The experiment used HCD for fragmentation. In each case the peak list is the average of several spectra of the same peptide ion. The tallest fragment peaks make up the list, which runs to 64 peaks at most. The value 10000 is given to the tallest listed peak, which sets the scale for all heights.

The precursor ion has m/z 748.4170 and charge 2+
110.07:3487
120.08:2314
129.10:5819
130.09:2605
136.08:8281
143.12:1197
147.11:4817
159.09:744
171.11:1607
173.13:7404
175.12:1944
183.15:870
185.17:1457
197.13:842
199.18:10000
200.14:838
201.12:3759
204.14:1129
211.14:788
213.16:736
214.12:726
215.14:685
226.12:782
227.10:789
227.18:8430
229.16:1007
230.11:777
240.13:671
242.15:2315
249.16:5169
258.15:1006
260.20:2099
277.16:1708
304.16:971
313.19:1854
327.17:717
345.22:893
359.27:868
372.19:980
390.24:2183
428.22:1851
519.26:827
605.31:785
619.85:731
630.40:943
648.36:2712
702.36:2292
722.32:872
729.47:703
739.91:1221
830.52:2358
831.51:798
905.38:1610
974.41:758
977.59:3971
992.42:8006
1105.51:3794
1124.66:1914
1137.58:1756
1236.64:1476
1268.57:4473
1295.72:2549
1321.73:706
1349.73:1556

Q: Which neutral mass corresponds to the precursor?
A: From (m/z − 1.00728) × 2 we get 1494.819 Da.

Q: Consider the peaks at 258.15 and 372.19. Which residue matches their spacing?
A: With a residue mass of 114.04, asparagine (N) matches the gap of 114.04.

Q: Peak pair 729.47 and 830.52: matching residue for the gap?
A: Gap: 101.05 | Match: threonine (T) | Residue mass: 101.05

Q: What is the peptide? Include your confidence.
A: SLGNFFTVRDVLK
Posterior probability: 0.99
Could also be: none found

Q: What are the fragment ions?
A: 120.08 [imm F], 129.10 [y1-H2O], 130.09 [y1-NH3], 147.11 [y1], 173.13 [a2], 201.12 [b2], 240.13 [b3-H2O], 258.15 [b3], 260.20 [y2], 359.27 [y3], 372.19 [b4], 519.26 [b5], 619.85 [y10 2+], 630.40 [y5], 648.36 [y11 2+], 729.47 [y6], 739.91 [p-NH3 2+], 830.52 [y7], 831.51 [y7 13C], 977.59 [y8], 1124.66 [y9], 1137.58 [b10], 1236.64 [b11], 1295.72 [y11], 1321.73 [a12], 1349.73 [b12]

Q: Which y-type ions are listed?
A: y1, y2, y3, y5, y6, y7, y8, y9, y10 and y11.

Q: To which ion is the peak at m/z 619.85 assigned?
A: For m/z 619.85, the assignment is y10 2+: the last 10 residues (NFFTVRDVLK), charge 2+.

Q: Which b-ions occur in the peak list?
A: b2, b3, b4, b5, b10, b11 and b12.

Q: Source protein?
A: Cysteine--tRNA ligase (cysS, P21888), residues 270 to 282.